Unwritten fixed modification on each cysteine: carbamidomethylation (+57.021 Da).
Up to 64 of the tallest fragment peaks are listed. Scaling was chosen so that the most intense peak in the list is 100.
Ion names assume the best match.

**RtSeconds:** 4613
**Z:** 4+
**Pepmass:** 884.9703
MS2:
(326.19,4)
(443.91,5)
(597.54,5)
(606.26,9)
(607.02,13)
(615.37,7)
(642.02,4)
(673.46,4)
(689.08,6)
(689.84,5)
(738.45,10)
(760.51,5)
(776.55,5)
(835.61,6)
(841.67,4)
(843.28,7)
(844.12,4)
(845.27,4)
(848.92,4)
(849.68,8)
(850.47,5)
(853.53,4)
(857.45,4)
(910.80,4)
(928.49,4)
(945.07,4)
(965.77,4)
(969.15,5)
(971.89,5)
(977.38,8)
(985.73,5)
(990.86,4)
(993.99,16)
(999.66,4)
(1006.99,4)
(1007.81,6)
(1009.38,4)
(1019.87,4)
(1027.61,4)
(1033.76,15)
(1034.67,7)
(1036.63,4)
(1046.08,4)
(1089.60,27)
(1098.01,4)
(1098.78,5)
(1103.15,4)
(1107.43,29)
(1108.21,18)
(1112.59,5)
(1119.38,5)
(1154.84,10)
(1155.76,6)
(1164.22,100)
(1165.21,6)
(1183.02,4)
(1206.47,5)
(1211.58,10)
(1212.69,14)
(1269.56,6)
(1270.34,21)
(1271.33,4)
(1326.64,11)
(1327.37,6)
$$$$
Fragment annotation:
615.37  y5
999.66  y9
1211.58  y11 +PD
606.26  y11++
849.68  y15++
1089.60  y33+++
857.45  b11
928.49  b12 +A
977.38  b22++
1033.76  b23++ +L
1107.43  b24++ +F
1326.64  b28++
1154.84  b25-H2O++
Possible sequences:
  AAQGGSGLTGGAGVM[Oxidation]GIQRPGLLFLPDLPSSPFVPR: 90%
Modifications: oxidation on M15
Calculated mass: 3535.8610 Da
Mass error: -2.5 ppm
Bond coverage: 11 of 35
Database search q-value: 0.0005
From protein: Aspartate beta-hydroxylase domain-containing protein 1 (Asphd1, Q2TA57)
Location: 138-173
Organism: Mus musculus
Measured neutral mass: 3535.852 Da
Stretches of unproven order: A1-Q3, G4-G11, G13-G21, P26-D27, P29-S31, P32-R36

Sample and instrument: Species listed for the study: Mus musculus and Rattus norvegicus. Sample conditions: material: brain membrane fraction; treatment: affinity purification with anti-GBRG2; method: Orbitrap Elite, CID top10. The digesting enzyme was trypsin. Fragmentation was carried out by CID. Expect fragment mass errors of up to 0.5 m/z.